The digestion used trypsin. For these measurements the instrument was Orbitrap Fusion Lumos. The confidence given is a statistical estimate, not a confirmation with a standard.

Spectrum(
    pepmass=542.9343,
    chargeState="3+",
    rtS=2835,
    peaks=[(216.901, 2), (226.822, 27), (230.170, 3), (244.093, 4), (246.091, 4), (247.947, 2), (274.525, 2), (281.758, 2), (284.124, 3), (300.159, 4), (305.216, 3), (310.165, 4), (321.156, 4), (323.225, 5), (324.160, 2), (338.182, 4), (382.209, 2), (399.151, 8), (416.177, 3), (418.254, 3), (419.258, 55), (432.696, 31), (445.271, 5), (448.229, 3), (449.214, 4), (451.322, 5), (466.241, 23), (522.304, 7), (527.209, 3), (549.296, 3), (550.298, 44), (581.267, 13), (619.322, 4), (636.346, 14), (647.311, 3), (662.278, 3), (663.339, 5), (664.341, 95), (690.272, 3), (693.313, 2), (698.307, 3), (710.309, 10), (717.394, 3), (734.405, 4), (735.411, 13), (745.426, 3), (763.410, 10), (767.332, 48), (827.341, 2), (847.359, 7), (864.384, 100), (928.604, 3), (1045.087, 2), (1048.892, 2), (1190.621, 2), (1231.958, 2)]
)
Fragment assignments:
244.093: internal DQ
246.091: internal MN
284.124: internal PGE
305.216: intact tag
321.156: y(2)-NH3
338.182: y(2)
399.151: internal PGED
419.258: b(1)
432.696: y(7)++
448.229: y(3)-H2O
449.214: y(3)-NH3
466.241: y(3)
522.304: a(2)
527.209: internal PGEDQ
550.298: b(2)
581.267: y(4)
636.346: a(3)
647.311: b(3)-NH3
664.341: b(3)
690.272: internal PGEDQY
710.309: y(5)
735.411: a(4)
763.410: b(4)
767.332: y(6)
847.359: y(7)-NH3
864.384: y(7)
Proposed peptides:
1) (tmtpro)-NMNVPGEDQYR	secure, 99%
PTMs: a TMTpro tag on the N-terminus; Calculated mass: 1625.7792 Da; Explained intensity: 82%; Neutral mass: 1625.781 Da; Order not fixed by the main ion series: Y10-R11